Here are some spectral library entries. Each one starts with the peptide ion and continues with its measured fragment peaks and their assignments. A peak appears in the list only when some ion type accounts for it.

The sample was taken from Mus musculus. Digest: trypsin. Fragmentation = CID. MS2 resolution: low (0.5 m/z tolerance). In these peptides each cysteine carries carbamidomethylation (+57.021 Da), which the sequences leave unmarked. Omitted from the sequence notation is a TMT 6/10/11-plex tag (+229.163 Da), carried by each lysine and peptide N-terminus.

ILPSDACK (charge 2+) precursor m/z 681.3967
315.34 13 a1
343.27 45 b1
376.32 19 y1
428.44 6 a2
456.44 65 b2
510.21 5 y7^2+
536.41 6 y2
607.34 61 y3
672.59 38 prec-18^2+
755.36 52 b5
756.25 4 b5 13C
809.45 4 y5
906.48 100 y6
986.53 7 b7
1019.66 66 y7
Reliability: 0.99

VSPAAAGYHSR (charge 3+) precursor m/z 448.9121
262.17 18 y2
310.27 44 y5^2+
328.17 90 b5^2+
345.87 75 y6^2+
363.88 32 b6^2+
381.25 47 y7^2+
392.40 31 b7^2+
398.15 10 b2-18
399.19 41 y3
400.06 9 y3 13C
416.34 24 b2 or y8^2+
443.04 60 prec-18^3+
542.38 19 b9^2+
562.18 42 y4
584.27 77 b4
585.27 21 b4 13C
619.14 100 y5
620.10 22 y5 13C
655.22 68 b5
656.24 18 b5 13C
690.13 38 y6
691.20 11 y6 13C
726.38 12 b6
761.20 12 y7
783.49 32 b7
Reliability: 0.99